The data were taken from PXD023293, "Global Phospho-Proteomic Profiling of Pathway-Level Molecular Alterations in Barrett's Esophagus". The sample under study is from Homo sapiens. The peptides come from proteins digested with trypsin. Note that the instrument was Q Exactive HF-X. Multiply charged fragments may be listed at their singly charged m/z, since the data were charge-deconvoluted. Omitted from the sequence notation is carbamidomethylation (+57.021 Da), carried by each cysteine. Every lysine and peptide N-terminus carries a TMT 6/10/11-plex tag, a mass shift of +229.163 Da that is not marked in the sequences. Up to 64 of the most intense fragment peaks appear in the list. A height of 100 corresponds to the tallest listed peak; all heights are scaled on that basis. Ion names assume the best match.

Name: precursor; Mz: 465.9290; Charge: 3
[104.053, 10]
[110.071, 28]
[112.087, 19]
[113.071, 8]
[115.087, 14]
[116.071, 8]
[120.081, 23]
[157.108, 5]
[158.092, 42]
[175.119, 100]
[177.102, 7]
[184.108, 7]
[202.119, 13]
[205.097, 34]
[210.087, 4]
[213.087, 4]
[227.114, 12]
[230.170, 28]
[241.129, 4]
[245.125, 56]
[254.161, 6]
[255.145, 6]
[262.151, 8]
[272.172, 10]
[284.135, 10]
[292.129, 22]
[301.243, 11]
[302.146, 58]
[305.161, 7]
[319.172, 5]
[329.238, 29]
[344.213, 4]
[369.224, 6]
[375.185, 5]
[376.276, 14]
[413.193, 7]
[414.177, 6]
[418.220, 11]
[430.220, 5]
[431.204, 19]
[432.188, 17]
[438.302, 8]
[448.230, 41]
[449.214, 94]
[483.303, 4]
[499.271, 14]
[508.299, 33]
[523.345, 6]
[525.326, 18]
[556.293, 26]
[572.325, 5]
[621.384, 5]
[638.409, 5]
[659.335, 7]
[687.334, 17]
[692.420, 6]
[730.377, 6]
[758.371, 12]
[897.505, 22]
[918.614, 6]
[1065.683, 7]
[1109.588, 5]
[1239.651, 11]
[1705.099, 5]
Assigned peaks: immonium M 104.053, immonium R-NH3 112.087, y1-H2O 157.108, y1-NH3 158.092, y1 175.119, cleaved tag 230.170, y2-H2O 254.161, y2-NH3 255.145, y2 272.172, b3 499.271, y4-NH3 508.299, y4 525.326, b4 556.293, y5-NH3 621.384, y5 638.409, a5 659.335, b5 687.334, y6-NH3 692.420, a6 730.377, b6 758.371, y8 897.505, y10 1109.588
Peptide: GPDGMALPRPR [99%]
Theoretical neutral mass: 1394.7655 Da | Precursor mass error: -0.3 ppm | Bonds covered: 8 of 10 | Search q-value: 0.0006 | Protein match: Major vault protein (MVP, Q14764) | Residues: 613-623 | Measured neutral mass: 1394.765 Da | Stretches of unproven order: P2-D3, P8-R9